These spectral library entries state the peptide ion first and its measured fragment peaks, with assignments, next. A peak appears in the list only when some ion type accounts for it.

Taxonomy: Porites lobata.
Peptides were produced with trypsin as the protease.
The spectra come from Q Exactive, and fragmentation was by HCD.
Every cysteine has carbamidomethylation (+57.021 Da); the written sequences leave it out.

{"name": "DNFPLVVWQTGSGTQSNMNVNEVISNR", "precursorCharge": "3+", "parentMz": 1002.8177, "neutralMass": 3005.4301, "mz": [211.144, 229.118, 230.077, 289.162, 310.212, 315.146, 342.202, 376.194, 377.146, 409.281, 457.172, 489.278, 570.257, 587.283, 588.346, 686.350, 717.389, 768.393, 785.419, 831.432, 930.502, 1009.465, 1044.543, 1111.510, 1175.587, 1289.628, 1376.664, 1504.720], "intensity": [223, 158, 674, 126, 348, 192, 223, 999, 204, 189, 140, 610, 141, 125, 387, 263, 177, 176, 242, 767, 237, 81, 482, 80, 200, 156, 295, 98], "ion": ["int PL", "int EV", "b2+", "y2+", "int PLV", "int WQ", "int EVI", "y3+", "b3+", "int PLVV", "b4-NH3+", "y4+", "b5-NH3+", "b5+", "y5+", "b6+", "y6+", "b7-NH3+", "b7+", "y7+", "y8+", "y19-H2O++", "y9+", "y20++", "y10+", "y11+", "y12+", "y13+"]}
P(correct): 99%

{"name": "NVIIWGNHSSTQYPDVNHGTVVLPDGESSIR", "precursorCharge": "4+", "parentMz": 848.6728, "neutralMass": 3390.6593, "mz": [327.202, 430.709, 440.287, 462.267, 487.250, 648.330, 733.887, 763.358, 790.905, 860.410, 922.771, 946.478, 973.495, 984.801, 1022.492, 1028.008, 1028.506, 1060.193, 1072.561, 1083.533, 1152.053, 1171.626, 1186.081, 1201.082, 1210.085, 1229.602, 1266.623, 1272.678, 1329.705, 1337.658, 1500.718], "intensity": [560, 426, 95, 102, 36, 404, 33, 147, 33, 999, 33, 249, 203, 170, 209, 49, 103, 306, 197, 31, 35, 48, 50, 34, 165, 44, 46, 52, 193, 33, 34], "ion": ["b3+", "y8++", "b4+", "y4+", "y9++", "y6+", "y14++", "y7+", "y15++", "y8+", "y26+++", "y18++", "y9+", "y27+++", "y28+++", "y19++", "y19++ isotope", "y29+++", "y10+", "y20-NH3++", "b21-NH3++", "y11+", "y22++", "b22-H2O++", "b22++", "y23++", "b23++", "y12+", "y13+", "b12+", "b13+"]}
P(correct): 99%

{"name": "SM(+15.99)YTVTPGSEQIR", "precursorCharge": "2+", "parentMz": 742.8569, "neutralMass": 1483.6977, "mz": [136.076, 171.076, 175.119, 201.123, 235.074, 265.118, 334.140, 398.138, 416.261, 481.175, 499.185, 580.243, 681.292, 689.356, 786.410, 887.457, 986.525, 1087.574, 1250.636], "intensity": [147, 77, 218, 48, 573, 70, 62, 137, 39, 251, 103, 76, 53, 65, 999, 685, 246, 237, 239], "ion": ["Imm-Y", "b2-CH4SO+", "y1+", "int TV", "b2+", "int YT", "b3-CH4SO+", "b3+", "y3+", "b4-H2O+", "b4+", "b5-H2O+", "b6-H2O+", "y6+", "y7+", "y8+", "y9+", "y10+", "y11+"]}
P(correct): 99%

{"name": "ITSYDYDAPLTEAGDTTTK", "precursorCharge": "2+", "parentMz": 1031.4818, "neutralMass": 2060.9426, "mz": [147.113, 187.144, 189.087, 197.128, 215.139, 223.108, 248.161, 251.103, 279.098, 284.160, 302.171, 348.119, 349.208, 350.135, 366.129, 394.124, 447.224, 450.256, 465.161, 467.177, 557.187, 562.251, 565.283, 580.261, 622.304, 693.341, 725.315, 743.323, 804.377, 822.387, 858.351, 911.377, 923.431, 929.387, 1036.517, 1115.559, 1133.568, 1204.605, 1319.632, 1482.696, 1597.724, 1760.790, 1847.817], "intensity": [24, 105, 28, 78, 151, 89, 35, 81, 86, 187, 26, 28, 41, 40, 160, 61, 37, 109, 40, 119, 39, 57, 33, 90, 135, 179, 29, 22, 23, 100, 50, 39, 152, 27, 48, 48, 999, 330, 287, 170, 126, 24, 45], "ion": ["y1+", "a2+", "int TS", "b2-H2O+", "b2+", "int SY-CO", "y2+", "int SY", "int YD", "b3-H2O+", "b3+", "int SYD-H2O", "y3+", "int YDA", "int SYD", "int DYD", "b4-H2O+", "y4+", "int DYDA", "int TSYD", "int YDYD", "b5-H2O+", "y5+", "b5+", "y6+", "y7+", "b6-H2O+", "b6+", "y8-H2O+", "y8+", "b7+", "b8-H2O+", "y9+", "b8+", "y10+", "y11-H2O+", "y11+", "y12+", "y13+", "y14+", "y15+", "y16+", "y17+"]}
P(correct): 99%

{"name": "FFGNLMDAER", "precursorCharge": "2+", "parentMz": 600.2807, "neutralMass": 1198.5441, "mz": [84.045, 86.097, 102.055, 120.081, 175.119, 200.140, 205.097, 228.134, 267.149, 295.144, 319.140, 352.166, 375.199, 473.194, 490.226, 621.266, 734.349, 848.393, 888.388, 905.414, 1052.482], "intensity": [18, 276, 22, 999, 98, 22, 21, 27, 458, 85, 41, 30, 109, 18, 88, 171, 78, 46, 35, 386, 46], "ion": ["Imm-E-H2O", "Imm-L/I", "Imm-E", "Imm-F", "y1+", "int NL-CO", "int FG", "int NL", "a2+", "b2+", "int FGN", "b3+", "y3+", "y4-NH3+", "y4+", "y5+", "y6+", "y7+", "y8-NH3+", "y8+", "y9+"]}
P(correct): 99%

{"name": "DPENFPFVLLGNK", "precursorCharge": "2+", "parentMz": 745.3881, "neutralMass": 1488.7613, "mz": [120.081, 129.102, 130.086, 143.118, 147.113, 171.112, 185.092, 185.165, 195.077, 199.108, 199.180, 213.087, 213.159, 217.133, 226.082, 227.102, 227.175, 244.093, 245.128, 261.156, 318.177, 324.119, 341.145, 342.129, 344.197, 431.261, 438.161, 439.145, 444.271, 456.172, 457.280, 488.213, 544.345, 570.365, 575.246, 586.213, 603.240, 643.413, 736.874, 790.482, 887.534, 1034.603, 1148.643, 1277.691], "intensity": [606, 242, 67, 80, 171, 83, 337, 57, 108, 104, 58, 392, 53, 67, 65, 191, 52, 88, 116, 110, 325, 126, 125, 303, 179, 272, 51, 145, 69, 353, 147, 105, 251, 95, 116, 83, 270, 110, 66, 104, 999, 210, 171, 70], "ion": ["Imm-F", "y1-H2O+", "y1-NH3+", "int LG-CO", "y1+", "int LG", "a2+", "int VL-CO", "b2-H2O+", "int PE-CO", "int LL-CO", "b2+", "int VL", "int FP-CO", "int EN-H2O", "int PE", "int LL", "int EN", "int FP", "y2+", "y3+", "b3-H2O+", "int PEN", "b3+", "int PFV", "y4+", "b4-H2O+", "b4-NH3+", "y8++", "b4+", "int PFVL", "int PENF", "y5+", "int PFVLL", "a5+", "b5-NH3+", "b5+", "y6+", "precursor-NH3++", "y7+", "y8+", "y9+", "y10+", "y11+"]}
P(correct): 99%